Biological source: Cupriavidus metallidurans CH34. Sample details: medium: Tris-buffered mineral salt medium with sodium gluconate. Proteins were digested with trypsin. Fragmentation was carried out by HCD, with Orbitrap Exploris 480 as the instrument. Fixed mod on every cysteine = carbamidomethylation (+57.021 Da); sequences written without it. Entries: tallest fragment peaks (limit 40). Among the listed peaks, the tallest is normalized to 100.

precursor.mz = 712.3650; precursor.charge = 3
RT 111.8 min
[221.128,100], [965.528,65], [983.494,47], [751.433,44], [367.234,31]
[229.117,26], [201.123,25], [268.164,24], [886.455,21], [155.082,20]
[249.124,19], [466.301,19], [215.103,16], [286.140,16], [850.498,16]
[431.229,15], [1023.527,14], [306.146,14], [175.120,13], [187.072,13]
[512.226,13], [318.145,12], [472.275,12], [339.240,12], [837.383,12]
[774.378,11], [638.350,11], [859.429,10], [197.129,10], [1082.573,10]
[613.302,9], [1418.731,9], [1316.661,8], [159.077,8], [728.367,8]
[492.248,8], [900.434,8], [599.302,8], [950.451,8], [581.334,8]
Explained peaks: {"y(4)": 472.275, "y(7)": 886.455, "y(8)": 983.494, "y(8)²⁺": 492.248, "y(9)": 1082.573, "y(11)": 1316.661, "b(2)": 249.124, "b(3)": 306.146, "a(2)": 221.128, "internal GEV": 286.140, "internal AYVP": 431.229, "internal PHNY": 512.226}
Top hit: TFGEVALTAYVPHNYPLDK
Chance of being right: 90%
Chemical formula: C100H147N23O29 | Mass error: -0.2 ppm | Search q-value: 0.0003 | Protein: Carbon-monoxide dehydrogenase, large subunt (coxL, Q1LRH6)